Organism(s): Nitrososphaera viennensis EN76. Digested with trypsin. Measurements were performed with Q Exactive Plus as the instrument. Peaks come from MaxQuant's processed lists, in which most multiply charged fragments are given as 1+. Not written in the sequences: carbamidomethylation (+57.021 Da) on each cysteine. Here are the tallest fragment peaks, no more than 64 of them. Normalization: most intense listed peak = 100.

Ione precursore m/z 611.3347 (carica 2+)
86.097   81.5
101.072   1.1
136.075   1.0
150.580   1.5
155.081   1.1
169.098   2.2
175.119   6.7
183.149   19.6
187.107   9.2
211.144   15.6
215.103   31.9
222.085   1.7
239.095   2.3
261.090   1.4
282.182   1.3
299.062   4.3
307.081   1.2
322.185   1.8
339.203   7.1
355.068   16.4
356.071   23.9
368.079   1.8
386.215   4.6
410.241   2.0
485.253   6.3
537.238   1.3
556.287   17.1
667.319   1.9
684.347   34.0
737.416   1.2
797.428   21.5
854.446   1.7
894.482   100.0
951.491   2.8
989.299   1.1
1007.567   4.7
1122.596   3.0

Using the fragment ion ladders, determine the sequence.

In neutral form, the 2+ precursor at m/z 611.3347 has a mass of 1220.655 Da.

The y series is read from the C-terminus and starts from water plus a proton (19.018):
y1 175.119: +156.101 = R
y2 322.185: +147.066 = F
y3 485.253: +163.068 = Y
y4 556.287: +71.034 = A
y5 684.347: +128.060 = Q
y6 797.428: +113.081 = L/I
y7 894.482: +97.054 = P
y8 1007.567: +113.085 = L/I
y9 1122.596: +115.029 = D
Remainder from the last y ion to MH+: 99.07 = V

Stepping through the b ions from the N-terminus, beginning from a proton (1.007):
b2 215.103: +214.096 = a mass that would fit D + V
b? 737.416: +522.313 = a gap, not read here
Going from the last b ion to the whole peptide (MH+ minus water): 466.24 = a gap, not read here

The matched peptide reads VDLPLQAYFR and has a calculated mass of 1220.655 Da. Telling L from I takes more than these masses.

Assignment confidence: 99%
Ions assigned: imm. L/I (86.097), imm. Q (101.072), imm. Y (136.075), y1 (175.119), int. LP-CO (183.149), a2 (187.107), int. LP (211.144), b2 (215.103), y2 (322.185), int. PLQ (339.203), int. PLQA (410.241), y3 (485.253), y4 (556.287), y5-NH3 (667.319), y5 (684.347), b7 (737.416), y6 (797.428), y7 (894.482), y8 (1007.567), y9 (1122.596)